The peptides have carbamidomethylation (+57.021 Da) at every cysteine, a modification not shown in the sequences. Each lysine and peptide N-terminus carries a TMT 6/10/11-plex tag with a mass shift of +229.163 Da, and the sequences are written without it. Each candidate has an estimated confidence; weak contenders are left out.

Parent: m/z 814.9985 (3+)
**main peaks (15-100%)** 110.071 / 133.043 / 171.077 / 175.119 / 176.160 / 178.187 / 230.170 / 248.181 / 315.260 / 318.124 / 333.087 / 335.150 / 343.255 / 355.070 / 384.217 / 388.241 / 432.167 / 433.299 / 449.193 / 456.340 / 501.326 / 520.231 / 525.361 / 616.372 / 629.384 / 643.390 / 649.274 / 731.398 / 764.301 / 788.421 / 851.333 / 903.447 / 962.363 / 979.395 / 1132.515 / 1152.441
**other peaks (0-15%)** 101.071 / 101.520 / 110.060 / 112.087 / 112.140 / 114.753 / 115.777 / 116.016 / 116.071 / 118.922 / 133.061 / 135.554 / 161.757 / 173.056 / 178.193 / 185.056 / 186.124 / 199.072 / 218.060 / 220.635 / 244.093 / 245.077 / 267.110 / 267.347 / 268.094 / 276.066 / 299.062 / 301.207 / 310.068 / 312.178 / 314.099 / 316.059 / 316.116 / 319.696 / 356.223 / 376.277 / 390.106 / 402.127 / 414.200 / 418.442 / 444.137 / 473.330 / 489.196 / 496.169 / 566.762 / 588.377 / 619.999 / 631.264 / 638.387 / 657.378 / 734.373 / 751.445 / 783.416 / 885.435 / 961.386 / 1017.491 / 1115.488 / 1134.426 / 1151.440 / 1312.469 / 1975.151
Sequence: LLCN[+0.9840]GDNDCGDQSDEANCR, probability 0.99
Matched intensity: 60% | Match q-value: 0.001 | Species: Homo sapiens | Order not shown by the fragments: G10-D11
Fragment ions:
* 175.119 = y1
* 335.150 = y2
* 449.193 = y3
* 520.231 = y4
* 649.274 = y5
* 764.301 = y6
* 851.333 = y7
* 979.395 = y8
* 1151.440 = y10
* 343.255 = b1
* 456.340 = b2
* 616.372 = b3
* 731.398 = b4
* 788.421 = b5
* 903.447 = b6
* 1017.491 = b7
* 1132.515 = b8
* 318.124 = y2-NH3
* 432.167 = y3-NH3
* 631.264 = y5-H2O
* 961.386 = y8-H2O
* 962.363 = y8-NH3
* 885.435 = b6-H2O
* 1115.488 = b8-NH3
* 315.260 = a1
* 588.377 = a3
* 173.056 = internal N[+0.9840]G
* 218.060 = internal CG
* 244.093 = internal DQ
* 245.077 = internal DE
* 276.066 = internal CN[+0.9840]
* 316.116 = internal DEA
* 333.087 = internal CN[+0.9840]G
* 390.106 = internal NDC
* 402.127 = internal N[+0.9840]GDN
* 101.071 = imm. Q
* 112.087 = imm. R-NH3
* 133.043 = imm. C(cam)
* 230.170 = whole tag

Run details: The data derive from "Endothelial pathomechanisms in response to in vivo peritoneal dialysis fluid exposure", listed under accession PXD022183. Species of origin: Homo sapiens. The study examines how exposure to conventional glucose-based peritoneal dialysis fluid changes the proteome of peritoneal vascular endothelium. Omental arterioles were micro-dissected from biopsies of children on peritoneal dialysis and of age-matched controls with normal renal function, then compared by TMT multiplexed proteomics; a parallel in vitro endothelial cell model tested dialysis fluid with and without alanyl-glutamine. Digest: trypsin. Acquisition details: instrument Q Exactive, fragmentation HCD.